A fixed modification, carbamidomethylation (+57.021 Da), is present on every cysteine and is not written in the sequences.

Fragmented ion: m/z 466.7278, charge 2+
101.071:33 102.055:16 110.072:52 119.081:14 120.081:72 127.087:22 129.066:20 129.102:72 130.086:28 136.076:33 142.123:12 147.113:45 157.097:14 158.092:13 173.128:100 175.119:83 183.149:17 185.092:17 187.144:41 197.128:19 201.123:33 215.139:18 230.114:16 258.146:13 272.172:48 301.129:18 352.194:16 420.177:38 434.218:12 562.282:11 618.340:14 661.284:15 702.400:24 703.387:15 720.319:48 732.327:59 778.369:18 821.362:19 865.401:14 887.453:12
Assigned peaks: 175.119: y1 +R | 661.284: y5 | 732.327: y6 +A | 201.123: b2 +TV | 158.092: y1-NH3 | 173.128: a2 | 258.146: int VAS | 110.072: immonium H
Suggested sequence: TVASMMHR
Match confidence: toss-up, 45%
Measured neutral mass: 931.441 Da

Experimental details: Organism: Homo sapiens. The protease here was trypsin. For these measurements the instrument was Q Exactive HF and fragmentation was done by HCD.